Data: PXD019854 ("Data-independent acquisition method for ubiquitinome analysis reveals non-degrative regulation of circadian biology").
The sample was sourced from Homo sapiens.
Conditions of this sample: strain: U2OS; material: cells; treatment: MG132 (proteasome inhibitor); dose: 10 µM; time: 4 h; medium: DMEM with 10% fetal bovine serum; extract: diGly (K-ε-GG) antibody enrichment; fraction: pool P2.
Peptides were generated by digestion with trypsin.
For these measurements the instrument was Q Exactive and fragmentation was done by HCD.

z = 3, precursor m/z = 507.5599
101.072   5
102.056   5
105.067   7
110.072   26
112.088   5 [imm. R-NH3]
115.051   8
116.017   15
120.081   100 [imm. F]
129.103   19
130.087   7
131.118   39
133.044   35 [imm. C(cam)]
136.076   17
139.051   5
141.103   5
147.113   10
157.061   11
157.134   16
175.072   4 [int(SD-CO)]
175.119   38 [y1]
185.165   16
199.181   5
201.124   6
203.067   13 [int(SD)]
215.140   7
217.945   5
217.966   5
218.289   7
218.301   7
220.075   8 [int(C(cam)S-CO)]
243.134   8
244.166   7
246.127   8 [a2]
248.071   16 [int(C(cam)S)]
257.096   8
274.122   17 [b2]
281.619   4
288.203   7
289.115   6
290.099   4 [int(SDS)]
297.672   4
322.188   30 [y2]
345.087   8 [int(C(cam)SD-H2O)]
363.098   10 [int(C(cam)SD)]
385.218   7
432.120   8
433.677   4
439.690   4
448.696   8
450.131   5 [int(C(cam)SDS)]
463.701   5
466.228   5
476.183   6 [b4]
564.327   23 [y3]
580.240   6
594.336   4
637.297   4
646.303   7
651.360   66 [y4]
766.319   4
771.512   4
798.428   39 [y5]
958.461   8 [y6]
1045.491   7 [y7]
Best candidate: LC(cam)SDSC(cam)FSK(gg)FR
Confidence: high, 99%
Competing matches: nothing close
Precursor error: +2.0 ppm | Intensity explained: 55% | Bond coverage: 8 of 10 | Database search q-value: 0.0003 | Source protein: Zinc finger MYM-type protein 3 (ZMYM3, Q14202) | Neutral mass: 1519.658 Da | Order not fixed by the main ion series: L1-C2, S3-D4